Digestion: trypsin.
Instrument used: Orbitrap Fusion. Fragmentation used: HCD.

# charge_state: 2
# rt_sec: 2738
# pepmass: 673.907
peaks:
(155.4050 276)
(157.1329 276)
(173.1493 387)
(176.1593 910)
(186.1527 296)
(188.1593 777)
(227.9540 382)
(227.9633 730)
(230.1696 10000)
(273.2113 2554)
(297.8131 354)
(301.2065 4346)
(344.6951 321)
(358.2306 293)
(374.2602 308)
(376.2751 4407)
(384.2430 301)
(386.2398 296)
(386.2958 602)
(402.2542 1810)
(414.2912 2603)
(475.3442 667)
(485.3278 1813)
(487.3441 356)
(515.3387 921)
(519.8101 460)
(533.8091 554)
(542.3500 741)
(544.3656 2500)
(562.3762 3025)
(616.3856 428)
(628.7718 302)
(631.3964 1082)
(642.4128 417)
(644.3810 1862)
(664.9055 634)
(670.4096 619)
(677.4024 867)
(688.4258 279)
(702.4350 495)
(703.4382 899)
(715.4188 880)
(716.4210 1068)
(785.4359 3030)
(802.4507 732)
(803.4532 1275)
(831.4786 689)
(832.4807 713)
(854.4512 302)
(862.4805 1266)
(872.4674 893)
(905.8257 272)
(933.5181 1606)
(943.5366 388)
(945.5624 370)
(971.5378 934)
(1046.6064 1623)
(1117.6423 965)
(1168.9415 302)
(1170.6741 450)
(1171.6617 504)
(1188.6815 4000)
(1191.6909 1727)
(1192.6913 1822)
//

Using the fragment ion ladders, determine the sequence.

Precursor m/z = 673.907, charge = 2+, neutral mass = 1345.799 Da.

y ions in order from the C-terminus, measured from water plus a proton (19.018):
y1 376.2751: +357.2573 = K(+229.16)
y2 475.3442: +99.0691 = V
y3 562.3762: +87.0320 = S
y4 677.4024: +115.0262 = D
y6 862.4805: +185.0781 = possibly A + N, or G + Q (order not shown)
y7 933.5181: +71.0376 = A
y8 1046.6064: +113.0883 = L/I
Taking the last y ion from MH+ leaves 300.20 = A with the terminal +229.16

Reading from the N-terminal end, the b series starts at a proton (1.007):
b1 301.2065: +300.1992 = A with the terminal +229.16
b2 414.2912: +113.0847 = L/I
b3 485.3278: +71.0366 = A
b4 542.3500: +57.0222 = G
b5 670.4096: +128.0596 = Q
b6 785.4359: +115.0263 = D
b7 872.4674: +87.0315 = S
b8 971.5378: +99.0704 = V
Last b ion to MH+ minus water: 357.26 = K(+229.16)

Spectrum assigned to (tmt)-ALAGQDSVK(tmt) (calc. 1345.797 Da). Note that the steps do not separate L from I.

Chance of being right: 99%
Matched peaks:
230.1696,intact tag
273.2113,a1
301.2065,b1
376.2751,y1
386.2958,a2
414.2912,b2
475.3442,y2
485.3278,b3
542.3500,b4
544.3656,y3-H2O
562.3762,y3
642.4128,a5
664.9055,p-H2O++
670.4096,b5
677.4024,y4
785.4359,b6
854.4512,b7-H2O
862.4805,y6
872.4674,b7
933.5181,y7
943.5366,a8
971.5378,b8
1046.6064,y8